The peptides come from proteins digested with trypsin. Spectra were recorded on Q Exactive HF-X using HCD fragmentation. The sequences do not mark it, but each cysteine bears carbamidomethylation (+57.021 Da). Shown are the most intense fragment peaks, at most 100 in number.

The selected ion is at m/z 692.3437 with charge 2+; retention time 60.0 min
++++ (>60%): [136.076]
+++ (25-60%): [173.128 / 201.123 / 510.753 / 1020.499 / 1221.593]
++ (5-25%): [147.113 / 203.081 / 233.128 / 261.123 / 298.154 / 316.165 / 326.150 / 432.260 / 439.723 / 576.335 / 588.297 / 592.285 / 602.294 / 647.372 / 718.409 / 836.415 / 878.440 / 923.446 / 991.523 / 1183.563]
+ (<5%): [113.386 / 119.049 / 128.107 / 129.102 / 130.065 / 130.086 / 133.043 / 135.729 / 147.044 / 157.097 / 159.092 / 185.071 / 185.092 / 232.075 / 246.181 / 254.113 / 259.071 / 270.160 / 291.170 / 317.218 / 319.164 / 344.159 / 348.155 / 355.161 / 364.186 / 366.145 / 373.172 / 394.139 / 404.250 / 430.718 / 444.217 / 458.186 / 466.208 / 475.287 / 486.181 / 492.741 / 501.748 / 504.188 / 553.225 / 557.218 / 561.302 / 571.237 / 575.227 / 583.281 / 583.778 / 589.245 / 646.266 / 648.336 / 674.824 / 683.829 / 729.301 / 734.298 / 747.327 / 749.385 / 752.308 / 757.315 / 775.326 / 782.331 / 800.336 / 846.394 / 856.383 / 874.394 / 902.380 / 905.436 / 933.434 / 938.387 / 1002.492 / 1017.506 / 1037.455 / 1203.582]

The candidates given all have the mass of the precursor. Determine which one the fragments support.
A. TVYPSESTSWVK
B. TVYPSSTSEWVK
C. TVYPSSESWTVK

Candidate B: TVYPSSTSEWVK.

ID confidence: near certain, 99%
Annotation:
- 129.10: y1-H2O
- 130.09: y1-NH3
- 136.08: imm(Y)
- 147.11: y1
- 157.10: internal PS-CO
- 159.09: imm(W)
- 173.13: a2
- 185.09: internal PS
- 201.12: b2
- 233.13: internal YP-CO
- 246.18: y2
- 261.12: internal YP
- 348.16: internal YPS
- 364.19: b3
- 373.17: internal PSST
- 432.26: y3
- 501.75: y9-H2O++
- 510.75: y9++
- 561.30: y4
- 583.28: y10-H2O++
- 583.78: y10-H2O++ 13C
- 589.25: internal PSSTSE
- 592.29: y10++
- 648.34: y5
- 683.83: precursor-NH3++
- 749.39: y6
- 836.42: y7
- 905.44: y8-H2O
- 923.45: y8
- 1002.49: y9-H2O
- 1020.50: y9
- 1183.56: y10